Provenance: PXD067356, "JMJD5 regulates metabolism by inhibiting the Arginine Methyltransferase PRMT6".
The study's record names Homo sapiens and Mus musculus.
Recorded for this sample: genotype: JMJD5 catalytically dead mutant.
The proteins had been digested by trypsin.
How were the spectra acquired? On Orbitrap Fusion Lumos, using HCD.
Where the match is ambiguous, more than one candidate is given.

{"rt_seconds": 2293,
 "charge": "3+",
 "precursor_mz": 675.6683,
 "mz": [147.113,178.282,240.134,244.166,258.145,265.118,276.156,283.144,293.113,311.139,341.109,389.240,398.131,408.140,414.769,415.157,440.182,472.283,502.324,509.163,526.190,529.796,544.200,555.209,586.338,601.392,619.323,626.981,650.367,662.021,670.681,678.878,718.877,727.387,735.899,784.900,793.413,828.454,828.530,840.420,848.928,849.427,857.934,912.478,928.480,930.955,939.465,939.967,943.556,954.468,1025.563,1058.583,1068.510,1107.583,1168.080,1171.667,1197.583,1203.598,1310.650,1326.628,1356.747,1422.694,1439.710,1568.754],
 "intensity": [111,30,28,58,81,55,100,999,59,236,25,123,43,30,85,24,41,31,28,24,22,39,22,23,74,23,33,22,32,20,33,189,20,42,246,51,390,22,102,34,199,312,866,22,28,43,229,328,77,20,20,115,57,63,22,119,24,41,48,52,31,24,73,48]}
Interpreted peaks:
| m/z | ion |
|---|---|
| 147.113 | y1 +K |
| 276.156 | y2 +E |
| 389.240 | y3 +L |
| 502.324 | y4 +I |
| 601.392 | y5 +V |
| 828.530 | y7 +AR |
| 414.769 | y7^2 |
| 943.556 | y8 +D |
| 472.283 | y8^2 |
| 1058.583 | y9 +D |
| 529.796 | y9^2 |
| 1171.667 | y10 +L |
| 586.338 | y10^2 |
| 650.367 | y11^2 +Q |
| 1356.747 | y12 +G |
| 678.878 | y12^2 |
| 735.899 | y13^2 +N |
| 793.413 | y14^2 +D |
| 857.934 | y15^2 +E |
| 939.465 | y16^2 +Y |
| 311.139 | b2 +FY |
| 440.182 | b3 +E |
| 555.209 | b4 +D |
| 258.145 | y2-H2O |
| 727.387 | y13-NH3^2 |
| 784.900 | y14-NH3^2 |
| 848.928 | y15-H2O^2 |
| 849.427 | y15-NH3^2 |
| 283.144 | a2 |
| 265.118 | int. YE-CO |
| 293.113 | int. YE |
| 408.140 | int. YED |
| 415.157 | int. DNGQ |
| 939.967 | y16^2 isotope |
ID: FYEDNGQLDDARVILEK
Match confidence: very high
Mods: none
Theoretical neutral mass: 2023.9851 Da
Matched intensity: 84%
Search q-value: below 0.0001
Stretches of unproven order: A11-R12